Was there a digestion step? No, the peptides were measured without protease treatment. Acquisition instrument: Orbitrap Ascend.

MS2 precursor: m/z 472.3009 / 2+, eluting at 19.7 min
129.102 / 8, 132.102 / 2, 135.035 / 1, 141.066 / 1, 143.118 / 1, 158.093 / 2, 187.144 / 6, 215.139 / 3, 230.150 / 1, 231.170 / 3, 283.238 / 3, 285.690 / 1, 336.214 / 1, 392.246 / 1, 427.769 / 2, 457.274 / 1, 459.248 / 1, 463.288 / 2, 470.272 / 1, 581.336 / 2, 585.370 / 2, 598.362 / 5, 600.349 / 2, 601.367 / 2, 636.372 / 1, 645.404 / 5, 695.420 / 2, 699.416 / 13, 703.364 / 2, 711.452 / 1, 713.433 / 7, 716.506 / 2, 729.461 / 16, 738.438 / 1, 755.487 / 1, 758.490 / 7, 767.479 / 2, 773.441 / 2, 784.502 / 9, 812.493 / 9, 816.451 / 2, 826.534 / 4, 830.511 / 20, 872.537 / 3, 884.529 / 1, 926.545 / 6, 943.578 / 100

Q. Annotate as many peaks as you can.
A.
mz,ion
132.102,y1 +L
231.170,y2 +V
601.367,y5 +NKQ
729.461,y6 +K
830.511,y7 +T
215.139,b2 +IT
457.274,b4 +KN
585.370,b5 +K
713.433,b6 +Q
812.493,b7 +V
695.420,b6-H2O
187.144,a2
784.502,a7
470.272,internal-NKQV

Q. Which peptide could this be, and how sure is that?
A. ITKNKQVL
Reliability: 0.99
Other contenders: none close

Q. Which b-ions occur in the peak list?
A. b2, b4, b5, b6 and b7.

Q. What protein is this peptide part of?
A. Signal transducer and activator of transcription 1-alpha/beta (STAT1, P42224), residues 294 to 301.